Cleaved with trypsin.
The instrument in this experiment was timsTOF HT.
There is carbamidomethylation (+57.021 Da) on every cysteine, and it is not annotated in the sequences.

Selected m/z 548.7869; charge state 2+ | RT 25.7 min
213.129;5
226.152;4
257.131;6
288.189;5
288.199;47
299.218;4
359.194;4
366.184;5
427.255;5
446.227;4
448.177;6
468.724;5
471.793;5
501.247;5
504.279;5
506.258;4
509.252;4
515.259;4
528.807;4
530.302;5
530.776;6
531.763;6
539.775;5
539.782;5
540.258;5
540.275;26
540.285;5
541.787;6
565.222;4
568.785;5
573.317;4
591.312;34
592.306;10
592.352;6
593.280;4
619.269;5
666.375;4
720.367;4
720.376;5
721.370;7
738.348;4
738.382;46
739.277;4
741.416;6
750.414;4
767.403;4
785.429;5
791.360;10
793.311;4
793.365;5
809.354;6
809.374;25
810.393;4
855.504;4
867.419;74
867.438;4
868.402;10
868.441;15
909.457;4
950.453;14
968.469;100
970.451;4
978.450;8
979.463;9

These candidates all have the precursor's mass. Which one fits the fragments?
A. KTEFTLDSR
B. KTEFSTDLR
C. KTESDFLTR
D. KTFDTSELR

B (KTEFSTDLR). How many b and y ions does each candidate match? 6 for A, 9 for B, 5 for C and 5 for D.

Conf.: firm, 99%
Annotation: {"968.469": "y8+", "867.419": "y7+", "288.199": "y2+", "738.382": "y6+", "591.312": "y5+", "540.275": "p-NH3++", "809.374": "b7+", "950.453": "y8-H2O+", "791.360": "b7-H2O+", "540.285": "p-H2O++ 13C", "504.279": "y4+", "539.782": "p-H2O++", "506.258": "b4+", "359.194": "b3+", "720.367": "y6-H2O+"}